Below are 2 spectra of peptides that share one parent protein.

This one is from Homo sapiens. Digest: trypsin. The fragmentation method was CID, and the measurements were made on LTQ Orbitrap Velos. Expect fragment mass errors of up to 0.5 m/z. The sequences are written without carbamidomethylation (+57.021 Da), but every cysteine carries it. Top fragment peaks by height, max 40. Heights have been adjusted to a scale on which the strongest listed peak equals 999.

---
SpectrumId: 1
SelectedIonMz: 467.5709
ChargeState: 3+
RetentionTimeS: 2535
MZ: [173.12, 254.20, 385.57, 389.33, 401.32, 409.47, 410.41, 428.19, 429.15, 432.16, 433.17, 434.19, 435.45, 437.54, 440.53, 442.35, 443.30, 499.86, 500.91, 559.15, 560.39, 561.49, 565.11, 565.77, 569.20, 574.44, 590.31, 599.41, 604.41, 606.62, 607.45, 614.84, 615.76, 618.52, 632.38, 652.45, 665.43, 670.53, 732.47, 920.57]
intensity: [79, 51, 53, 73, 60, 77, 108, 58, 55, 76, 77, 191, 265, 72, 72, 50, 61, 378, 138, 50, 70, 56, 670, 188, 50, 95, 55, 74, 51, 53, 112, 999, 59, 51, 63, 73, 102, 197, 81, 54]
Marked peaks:
mz,ion
173.12,b2
254.20,b3-H2O
410.41,y10+++
434.19,y7-H2O++
435.45,y3
443.30,y7++
499.86,y8++
565.11,y9++
590.31,y5-NH3
607.45,y5
614.84,y10++
665.43,y11++
Ranked matches:
  ATVMLYDDGNK(+8.01)R(+10.01) [0.99]

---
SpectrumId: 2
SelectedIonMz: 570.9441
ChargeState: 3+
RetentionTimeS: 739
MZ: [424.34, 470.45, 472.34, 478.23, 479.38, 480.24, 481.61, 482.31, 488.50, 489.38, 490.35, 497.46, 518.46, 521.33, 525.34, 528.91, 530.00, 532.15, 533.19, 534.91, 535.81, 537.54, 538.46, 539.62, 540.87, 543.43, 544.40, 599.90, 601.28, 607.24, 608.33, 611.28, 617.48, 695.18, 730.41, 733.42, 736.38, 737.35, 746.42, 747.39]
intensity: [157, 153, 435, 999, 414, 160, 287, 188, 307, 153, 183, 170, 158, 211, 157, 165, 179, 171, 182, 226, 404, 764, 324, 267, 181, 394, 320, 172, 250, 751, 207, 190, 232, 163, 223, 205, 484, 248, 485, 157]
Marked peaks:
mz,ion
478.23,y4
479.38,y4 13C
488.50,b9++
525.34,y9++
537.54,y14+++
607.24,y5
608.33,y5 13C
617.48,b11++
730.41,b13++
733.42,b7
736.38,y6
737.35,y6 13C
Ranked matches:
  TPK(+4.03)DESANQEEPEAR(+6.02) [0.99]

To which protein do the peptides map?
Vasodilator-stimulated phosphoprotein (VASP, P50552).

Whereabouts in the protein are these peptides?
ATVMLYDDGNKR (11-22), TPKDESANQEEPEAR (284-298).

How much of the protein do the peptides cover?
27 of its 380 residues (7%).